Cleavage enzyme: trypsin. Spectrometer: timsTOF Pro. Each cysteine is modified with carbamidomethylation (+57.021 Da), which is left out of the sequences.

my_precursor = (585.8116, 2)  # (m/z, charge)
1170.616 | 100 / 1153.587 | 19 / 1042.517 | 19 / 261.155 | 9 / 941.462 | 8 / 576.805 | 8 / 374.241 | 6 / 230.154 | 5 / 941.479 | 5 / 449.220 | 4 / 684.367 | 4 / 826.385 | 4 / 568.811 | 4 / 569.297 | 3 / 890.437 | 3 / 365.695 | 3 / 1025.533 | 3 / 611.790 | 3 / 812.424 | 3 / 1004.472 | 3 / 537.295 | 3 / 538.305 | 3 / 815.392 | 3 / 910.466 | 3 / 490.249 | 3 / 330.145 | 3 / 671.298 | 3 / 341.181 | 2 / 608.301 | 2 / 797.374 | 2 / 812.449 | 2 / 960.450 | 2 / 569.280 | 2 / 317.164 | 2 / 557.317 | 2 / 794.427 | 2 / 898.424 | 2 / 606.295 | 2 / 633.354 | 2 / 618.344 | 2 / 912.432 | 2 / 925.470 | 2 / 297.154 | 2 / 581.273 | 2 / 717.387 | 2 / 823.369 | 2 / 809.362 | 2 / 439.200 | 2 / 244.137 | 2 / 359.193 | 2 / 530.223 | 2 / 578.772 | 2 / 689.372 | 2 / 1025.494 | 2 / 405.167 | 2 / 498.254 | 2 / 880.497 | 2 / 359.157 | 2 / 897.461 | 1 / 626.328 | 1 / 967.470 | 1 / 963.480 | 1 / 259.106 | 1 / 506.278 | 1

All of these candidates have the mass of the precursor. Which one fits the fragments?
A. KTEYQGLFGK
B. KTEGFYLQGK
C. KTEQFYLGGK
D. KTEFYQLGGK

Option C, KTEQFYLGGK. The b and y ion matches total 7 for A, 6 for B, 12 for C and 10 for D.

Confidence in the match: 99%
Ions assigned:
mz,ion
230.154,b2
261.155,y3
341.181,b3-H2O
359.157,int. TEQ
359.193,b3
374.241,y4
537.295,y5
576.805,prec-H2O++
684.367,y6
797.374,b6
812.424,y7
910.466,b7
941.479,y8
967.470,b8
1025.494,y9-NH3
1042.517,y9
1170.616,prec